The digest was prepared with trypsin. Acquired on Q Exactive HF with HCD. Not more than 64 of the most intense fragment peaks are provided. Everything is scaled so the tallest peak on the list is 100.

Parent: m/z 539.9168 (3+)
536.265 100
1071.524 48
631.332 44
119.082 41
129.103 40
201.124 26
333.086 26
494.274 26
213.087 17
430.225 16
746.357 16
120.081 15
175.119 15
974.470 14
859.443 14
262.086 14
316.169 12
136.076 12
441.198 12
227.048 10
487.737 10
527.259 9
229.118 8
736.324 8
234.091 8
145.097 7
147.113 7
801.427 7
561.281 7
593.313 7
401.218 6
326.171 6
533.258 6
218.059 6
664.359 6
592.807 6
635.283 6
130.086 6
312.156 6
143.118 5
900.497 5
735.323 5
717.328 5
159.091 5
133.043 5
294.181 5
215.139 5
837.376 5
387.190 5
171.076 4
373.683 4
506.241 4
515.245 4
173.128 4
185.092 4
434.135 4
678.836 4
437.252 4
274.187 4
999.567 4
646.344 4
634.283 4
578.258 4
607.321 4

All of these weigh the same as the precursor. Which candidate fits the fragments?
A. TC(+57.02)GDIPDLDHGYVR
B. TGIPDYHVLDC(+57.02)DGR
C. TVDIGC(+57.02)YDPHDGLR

Answer: A
Matches (b and y ions) = 18 for A, 2 for B and 2 for C.

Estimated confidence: 99%
Fragment matches: {"y1": 175.119, "y2": 274.187, "y3": 437.252, "y4": 494.274, "y5": 631.332, "y5++": 316.169, "y6": 746.357, "y6++": 373.683, "y7": 859.443, "y7++": 430.225, "y8": 974.470, "y8++": 487.737, "y9": 1071.524, "y9++": 536.265, "y10++": 592.807, "y12++": 678.836, "b2": 262.086, "b4": 434.135, "y9-H2O++": 527.259, "a2": 234.091, "PD-CO internal": 185.092, "DI-CO internal": 201.124, "PD internal": 213.087, "C(+57.02)G internal": 218.059, "DI internal": 229.118, "DIP internal": 326.171, "C(+57.02)GD internal": 333.086, "DIPD internal": 441.198, "PDLDH internal": 578.258, "PDLDHG internal": 635.283, "C(cam) immonium": 133.043, "Y immonium": 136.076, "y10++ 13C": 593.313}